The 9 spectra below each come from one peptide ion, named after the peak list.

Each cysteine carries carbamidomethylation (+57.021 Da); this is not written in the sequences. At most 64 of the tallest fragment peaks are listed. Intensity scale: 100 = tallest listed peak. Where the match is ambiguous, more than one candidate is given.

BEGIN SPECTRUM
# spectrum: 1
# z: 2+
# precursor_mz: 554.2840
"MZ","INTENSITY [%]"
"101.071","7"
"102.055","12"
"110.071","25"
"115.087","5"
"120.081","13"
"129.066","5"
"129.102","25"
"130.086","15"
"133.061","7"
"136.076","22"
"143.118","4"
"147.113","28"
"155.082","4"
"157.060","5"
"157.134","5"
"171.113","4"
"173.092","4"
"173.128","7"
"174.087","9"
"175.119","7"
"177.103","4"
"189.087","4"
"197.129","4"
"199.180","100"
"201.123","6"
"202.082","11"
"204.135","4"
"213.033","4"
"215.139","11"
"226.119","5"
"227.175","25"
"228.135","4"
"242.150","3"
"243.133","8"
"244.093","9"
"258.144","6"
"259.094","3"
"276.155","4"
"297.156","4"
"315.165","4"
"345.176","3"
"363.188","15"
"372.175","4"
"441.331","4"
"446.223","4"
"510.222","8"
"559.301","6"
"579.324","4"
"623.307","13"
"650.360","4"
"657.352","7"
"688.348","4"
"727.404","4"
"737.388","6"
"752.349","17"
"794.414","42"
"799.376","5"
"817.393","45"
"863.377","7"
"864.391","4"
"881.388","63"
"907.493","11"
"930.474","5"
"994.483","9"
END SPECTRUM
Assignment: LLEEIM[Oxidation]SEK 99%
Bonds covered: 8 of 8
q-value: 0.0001
Protein's organism: Danio rerio
Labelled peaks:
- 102.055: imm(E)
- 129.102: y1-H2O+
- 130.086: y1-NH3+
- 147.113: y1+
- 199.180: a2+
- 215.139: internal LE-CO
- 227.175: b2+
- 243.133: internal LE
- 258.144: y2-H2O+
- 259.094: internal EE
- 276.155: y2+
- 345.176: y3-H2O+
- 363.188: y3+
- 372.175: internal LEE
- 446.223: y4-CH4SO+
- 510.222: y4+
- 623.307: y5+
- 688.348: y6-CH4SO+
- 752.349: y6+
- 817.393: y7-CH4SO+
- 863.377: y7-H2O+
- 881.388: y7+
- 930.474: y8-CH4SO+
- 994.483: y8+

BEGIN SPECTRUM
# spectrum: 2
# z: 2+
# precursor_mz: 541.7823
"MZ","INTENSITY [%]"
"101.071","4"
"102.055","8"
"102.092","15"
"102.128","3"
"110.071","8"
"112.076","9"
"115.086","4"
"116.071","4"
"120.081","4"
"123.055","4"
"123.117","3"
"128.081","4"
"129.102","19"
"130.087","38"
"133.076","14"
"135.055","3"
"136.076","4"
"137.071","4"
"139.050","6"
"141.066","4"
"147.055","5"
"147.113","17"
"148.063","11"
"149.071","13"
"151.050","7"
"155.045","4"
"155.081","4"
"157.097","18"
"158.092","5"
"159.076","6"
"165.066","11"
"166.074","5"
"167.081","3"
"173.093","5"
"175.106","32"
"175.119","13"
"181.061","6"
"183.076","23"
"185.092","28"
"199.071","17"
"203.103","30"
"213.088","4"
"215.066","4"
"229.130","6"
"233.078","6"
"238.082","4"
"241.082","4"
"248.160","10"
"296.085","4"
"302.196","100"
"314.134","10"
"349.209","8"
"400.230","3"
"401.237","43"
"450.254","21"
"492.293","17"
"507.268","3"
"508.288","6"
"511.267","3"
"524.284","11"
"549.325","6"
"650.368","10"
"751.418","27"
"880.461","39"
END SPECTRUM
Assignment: TTETTVTTTK 99%
Bonds covered: 8 of 9
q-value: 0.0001
Protein's organism: Danio rerio
Labelled peaks:
- 102.055: imm(E)
- 129.102: y1-H2O+
- 130.087: y1-NH3+
- 147.113: y1+
- 175.106: a2+
- 185.092: b2-H2O+
- 203.103: b2+
- 248.160: y2+
- 314.134: b3-H2O+
- 349.209: y3+
- 450.254: y4+
- 549.325: y5+
- 650.368: y6+
- 751.418: y7+
- 880.461: y8+

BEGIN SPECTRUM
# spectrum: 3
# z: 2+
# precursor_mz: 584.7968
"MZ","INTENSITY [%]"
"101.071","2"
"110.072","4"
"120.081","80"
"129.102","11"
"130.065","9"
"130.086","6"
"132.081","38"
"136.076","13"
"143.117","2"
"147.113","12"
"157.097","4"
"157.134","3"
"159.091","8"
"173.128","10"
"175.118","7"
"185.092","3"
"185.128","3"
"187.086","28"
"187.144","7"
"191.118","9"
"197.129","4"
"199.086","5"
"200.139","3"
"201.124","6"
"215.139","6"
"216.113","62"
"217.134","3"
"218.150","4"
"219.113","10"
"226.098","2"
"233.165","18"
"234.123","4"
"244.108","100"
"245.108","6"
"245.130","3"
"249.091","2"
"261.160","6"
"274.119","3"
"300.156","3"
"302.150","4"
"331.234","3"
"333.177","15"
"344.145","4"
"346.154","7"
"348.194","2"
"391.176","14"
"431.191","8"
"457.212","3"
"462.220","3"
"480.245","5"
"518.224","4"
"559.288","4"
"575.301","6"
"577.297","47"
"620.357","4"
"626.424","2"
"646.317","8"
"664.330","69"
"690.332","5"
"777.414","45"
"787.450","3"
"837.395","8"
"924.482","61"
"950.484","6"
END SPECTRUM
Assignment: FALFDLAEDK 98%
Bonds covered: 6 of 9
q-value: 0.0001
Protein's organism: Danio rerio
Labelled peaks:
- 120.081: imm(F)
- 129.102: y1-H2O+
- 130.086: y1-NH3+
- 147.113: y1+
- 191.118: a2+
- 219.113: b2+
- 462.220: y4+
- 575.301: y5+
- 690.332: y6+
- 837.395: y7+
- 950.484: y8+
Likely co-fragmented peptide: GWFISPFGEK [z=2] - b2+ 244.108, y3+ 333.177, b3+ 391.176, y4+ 480.245, y5+ 577.297, y6+ 664.330, y7+ 777.414, y8+ 924.482

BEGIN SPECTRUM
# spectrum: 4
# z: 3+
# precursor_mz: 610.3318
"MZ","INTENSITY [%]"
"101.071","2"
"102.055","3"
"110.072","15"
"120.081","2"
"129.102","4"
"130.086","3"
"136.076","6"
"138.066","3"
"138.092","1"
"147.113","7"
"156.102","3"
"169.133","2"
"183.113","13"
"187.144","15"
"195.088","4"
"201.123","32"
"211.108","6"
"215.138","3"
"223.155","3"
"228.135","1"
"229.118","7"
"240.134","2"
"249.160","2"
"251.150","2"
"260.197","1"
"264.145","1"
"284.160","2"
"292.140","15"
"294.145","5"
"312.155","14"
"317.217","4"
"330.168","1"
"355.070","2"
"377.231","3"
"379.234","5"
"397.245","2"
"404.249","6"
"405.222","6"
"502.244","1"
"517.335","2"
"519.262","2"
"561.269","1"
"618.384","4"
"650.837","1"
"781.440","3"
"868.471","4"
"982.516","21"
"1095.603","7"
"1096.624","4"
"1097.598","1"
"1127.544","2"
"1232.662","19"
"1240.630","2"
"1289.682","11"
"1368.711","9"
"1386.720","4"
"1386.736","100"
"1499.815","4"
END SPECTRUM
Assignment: EVTIPGHINSYTISGLK 99%
Bonds covered: 15 of 16
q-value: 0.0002
Protein's organism: Danio rerio
Labelled peaks:
- 102.055: a1+
- 110.072: imm(H)
- 129.102: y1-H2O+
- 130.086: y1-NH3+
- 136.076: imm(Y)
- 147.113: y1+
- 187.144: internal TI-CO
- 195.088: internal GH
- 201.123: a2+
- 211.108: b2-H2O+
- 215.138: internal TI
- 223.155: internal HI-CO
- 228.135: internal IN
- 229.118: b2+
- 251.150: internal HI
- 260.197: y2+
- 292.140: internal PGH
- 312.155: b3-H2O+
- 317.217: y3+
- 330.168: b3+
- 404.249: y4+
- 405.222: internal IPGH
- 517.335: y5+
- 618.384: y6+
- 781.440: y7+
- 868.471: y8+
- 982.516: y9+
- 1095.603: y10+
- 1232.662: y11+
- 1289.682: y12+
- 1368.711: y13-H2O+
- 1386.736: y13+
- 1499.815: y14+

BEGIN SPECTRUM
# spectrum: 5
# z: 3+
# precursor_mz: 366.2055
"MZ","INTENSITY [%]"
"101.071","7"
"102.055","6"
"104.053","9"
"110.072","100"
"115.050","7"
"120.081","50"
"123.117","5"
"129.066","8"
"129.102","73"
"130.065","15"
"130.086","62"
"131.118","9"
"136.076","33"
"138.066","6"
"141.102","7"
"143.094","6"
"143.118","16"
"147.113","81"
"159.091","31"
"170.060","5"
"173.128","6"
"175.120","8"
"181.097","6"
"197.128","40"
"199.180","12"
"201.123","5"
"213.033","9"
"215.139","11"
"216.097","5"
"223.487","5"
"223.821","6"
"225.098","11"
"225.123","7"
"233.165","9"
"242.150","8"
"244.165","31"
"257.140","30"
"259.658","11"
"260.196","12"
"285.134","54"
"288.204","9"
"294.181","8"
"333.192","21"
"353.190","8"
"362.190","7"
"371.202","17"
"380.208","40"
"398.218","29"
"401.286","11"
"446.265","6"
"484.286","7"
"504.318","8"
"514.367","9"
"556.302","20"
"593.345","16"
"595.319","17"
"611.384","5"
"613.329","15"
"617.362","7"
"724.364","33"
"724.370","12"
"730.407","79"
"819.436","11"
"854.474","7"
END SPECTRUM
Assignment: ELLQEISHK 99%
Bonds covered: 5 of 8
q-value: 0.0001
Protein's organism: Danio rerio
Labelled peaks:
- 101.071: imm(Q)
- 102.055: a1+
- 110.072: imm(H)
- 129.102: y1-H2O+
- 130.086: y1-NH3+
- 147.113: y1+
- 215.139: a2+
- 225.123: b2-H2O+
- 353.190: y3-H2O+
- 362.190: y6-H2O++
- 371.202: y3+
- 484.286: b4+
- 595.319: b5-H2O+
- 613.329: b5+
- 724.364: y6-NH3+
- 854.474: y7+

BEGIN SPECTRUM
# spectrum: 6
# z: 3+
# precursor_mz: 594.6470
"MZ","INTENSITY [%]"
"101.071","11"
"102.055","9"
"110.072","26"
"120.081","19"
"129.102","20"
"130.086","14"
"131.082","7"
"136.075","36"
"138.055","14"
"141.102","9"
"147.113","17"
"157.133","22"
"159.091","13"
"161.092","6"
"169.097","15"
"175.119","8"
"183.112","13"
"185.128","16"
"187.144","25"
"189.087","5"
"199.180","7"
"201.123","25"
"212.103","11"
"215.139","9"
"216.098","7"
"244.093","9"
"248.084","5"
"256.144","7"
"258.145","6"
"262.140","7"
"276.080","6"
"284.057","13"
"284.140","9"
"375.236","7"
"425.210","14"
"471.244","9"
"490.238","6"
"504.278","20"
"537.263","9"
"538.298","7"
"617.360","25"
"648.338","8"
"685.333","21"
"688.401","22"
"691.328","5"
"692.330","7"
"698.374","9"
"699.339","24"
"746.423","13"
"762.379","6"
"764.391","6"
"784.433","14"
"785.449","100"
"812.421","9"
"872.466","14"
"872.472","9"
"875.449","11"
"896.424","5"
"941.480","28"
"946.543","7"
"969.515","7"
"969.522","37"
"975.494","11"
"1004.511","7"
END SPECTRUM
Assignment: TSVHIM[Oxidation]PNTPAIELSR 99%
Bonds covered: 11 of 15
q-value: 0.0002
Protein's organism: Danio rerio
Labelled peaks:
- 102.055: imm(E)
- 110.072: imm(H)
- 161.092: a2+
- 175.119: y1+
- 189.087: b2+
- 375.236: y3+
- 425.210: b4+
- 490.238: b9-H2O++
- 504.278: y4+
- 538.298: b5+
- 617.360: y5+
- 685.333: b6+
- 688.401: y6+
- 785.449: y7+
- 896.424: b8+

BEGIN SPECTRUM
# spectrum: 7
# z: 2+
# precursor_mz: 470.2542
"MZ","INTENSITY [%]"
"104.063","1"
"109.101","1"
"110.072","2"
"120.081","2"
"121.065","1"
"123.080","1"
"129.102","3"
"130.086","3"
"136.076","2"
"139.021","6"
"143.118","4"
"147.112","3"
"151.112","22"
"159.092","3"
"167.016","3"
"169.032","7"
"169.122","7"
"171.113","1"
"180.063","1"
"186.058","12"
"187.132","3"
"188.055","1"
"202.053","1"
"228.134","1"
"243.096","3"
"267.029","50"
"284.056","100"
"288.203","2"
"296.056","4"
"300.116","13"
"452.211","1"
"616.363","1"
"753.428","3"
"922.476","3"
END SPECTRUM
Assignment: WHELNLK 90%
Bonds covered: 3 of 6
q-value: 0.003
Protein's organism: Danio rerio
Labelled peaks:
- 110.072: imm(H)
- 129.102: y1-H2O+
- 130.086: y1-NH3+
- 147.112: y1+
- 159.092: imm(W)
- 616.363: y5+
- 753.428: y6+

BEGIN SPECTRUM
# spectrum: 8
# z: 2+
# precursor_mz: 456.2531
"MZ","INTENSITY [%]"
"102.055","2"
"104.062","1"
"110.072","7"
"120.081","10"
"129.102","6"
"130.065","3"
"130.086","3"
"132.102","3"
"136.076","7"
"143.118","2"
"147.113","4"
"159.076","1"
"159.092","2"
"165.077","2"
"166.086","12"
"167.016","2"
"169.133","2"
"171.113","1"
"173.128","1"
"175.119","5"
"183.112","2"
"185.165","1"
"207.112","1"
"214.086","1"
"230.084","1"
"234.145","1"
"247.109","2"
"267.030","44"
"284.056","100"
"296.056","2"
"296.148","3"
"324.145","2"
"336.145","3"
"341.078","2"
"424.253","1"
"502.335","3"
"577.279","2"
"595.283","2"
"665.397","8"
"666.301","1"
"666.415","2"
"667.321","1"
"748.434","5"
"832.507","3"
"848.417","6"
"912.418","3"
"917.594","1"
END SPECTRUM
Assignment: VM[Oxidation]YTLLR 90%
Bonds covered: 3 of 6
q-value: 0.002
Protein's organism: Danio rerio
Labelled peaks:
- 136.076: imm(Y)
- 175.119: y1+
- 183.112: b2-CH4SO+
- 247.109: b2+
- 424.253: precursor-CH4SO++
- 502.335: y4+
- 665.397: y5+
- 748.434: y6-CH4SO+

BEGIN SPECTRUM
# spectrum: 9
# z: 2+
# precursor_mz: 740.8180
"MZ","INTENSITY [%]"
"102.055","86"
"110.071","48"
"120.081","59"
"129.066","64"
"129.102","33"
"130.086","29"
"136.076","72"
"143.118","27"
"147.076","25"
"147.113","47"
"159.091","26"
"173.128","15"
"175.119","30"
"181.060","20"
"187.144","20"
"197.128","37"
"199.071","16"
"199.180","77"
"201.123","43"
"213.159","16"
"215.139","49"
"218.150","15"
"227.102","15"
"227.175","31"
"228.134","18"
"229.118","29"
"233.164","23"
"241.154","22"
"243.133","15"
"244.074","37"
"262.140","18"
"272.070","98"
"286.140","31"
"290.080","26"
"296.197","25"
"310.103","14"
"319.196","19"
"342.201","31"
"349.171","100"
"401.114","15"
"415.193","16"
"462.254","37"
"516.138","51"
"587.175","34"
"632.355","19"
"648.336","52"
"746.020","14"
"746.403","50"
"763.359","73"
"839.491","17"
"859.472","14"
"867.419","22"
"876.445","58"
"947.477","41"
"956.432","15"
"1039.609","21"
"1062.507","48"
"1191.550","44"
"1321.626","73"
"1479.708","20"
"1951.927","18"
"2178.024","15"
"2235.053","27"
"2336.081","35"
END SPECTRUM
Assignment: ECEDALDWISDK 99%
Bonds covered: 10 of 11
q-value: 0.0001
Protein's organism: Danio rerio
Labelled peaks:
- 102.055: a1+
- 129.102: y1-H2O+
- 130.086: y1-NH3+
- 147.113: y1+
- 159.091: imm(W)
- 262.140: y2+
- 272.070: b2-H2O+
- 290.080: b2+
- 349.171: y3+
- 401.114: b3-H2O+
- 462.254: y4+
- 516.138: b4-H2O+
- 587.175: b5-H2O+
- 648.336: y5+
- 763.359: y6+
- 876.445: y7+
- 947.477: y8+
- 1062.507: y9+
- 1191.550: y10+

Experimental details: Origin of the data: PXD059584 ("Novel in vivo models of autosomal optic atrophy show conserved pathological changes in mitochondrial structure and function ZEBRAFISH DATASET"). The material is from Danio rerio. 25 larval heads lysed in LYSE buffer with beads and sonication; iST kit (PreOmics) digestion; C18 nano-LC (Ultimate 3000 RSLCnano) on Q Exactive, HCD; MaxQuant label-free quantification. Protease: trypsin. MS instrument: Q Exactive. Fragment m/z values are singly charged equivalents where a charge could be assigned, and as recorded otherwise.